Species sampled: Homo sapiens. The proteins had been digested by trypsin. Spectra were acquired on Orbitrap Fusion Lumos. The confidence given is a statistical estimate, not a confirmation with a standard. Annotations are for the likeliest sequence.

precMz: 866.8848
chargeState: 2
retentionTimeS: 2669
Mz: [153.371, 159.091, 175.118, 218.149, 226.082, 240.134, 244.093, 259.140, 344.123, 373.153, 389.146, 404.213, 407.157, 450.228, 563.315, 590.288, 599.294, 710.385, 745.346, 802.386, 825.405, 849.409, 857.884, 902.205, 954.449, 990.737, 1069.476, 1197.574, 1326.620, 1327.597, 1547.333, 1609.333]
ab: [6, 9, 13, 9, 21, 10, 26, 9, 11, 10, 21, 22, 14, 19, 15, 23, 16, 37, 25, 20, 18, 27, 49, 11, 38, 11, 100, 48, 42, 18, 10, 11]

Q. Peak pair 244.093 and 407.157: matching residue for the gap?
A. Gap of 163.064 observed, consistent with residue mass 163.063 for tyrosine (Y).

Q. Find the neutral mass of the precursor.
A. 1731.755 Da, obtained as 2 × (m/z − 1.00728).

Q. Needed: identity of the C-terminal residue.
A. Arginine (R).

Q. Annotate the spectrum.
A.
ion	m/z
y(1)	175.118
b(2)-18	226.082
b(2)	244.093
y(2)-17	259.140
b(3)-18	389.146
b(3)	407.157
y(4)	450.228
y(5)	563.315
y(10)-18^2	590.288
y(10)^2	599.294
y(6)	710.385
y(12)^2	745.346
y(7)	825.405
p-18^2	857.884
y(8)	954.449
y(9)	1069.476
y(10)	1197.574
y(11)	1326.620

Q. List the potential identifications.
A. ENYEKDEDFLSSTR (prob. 99%)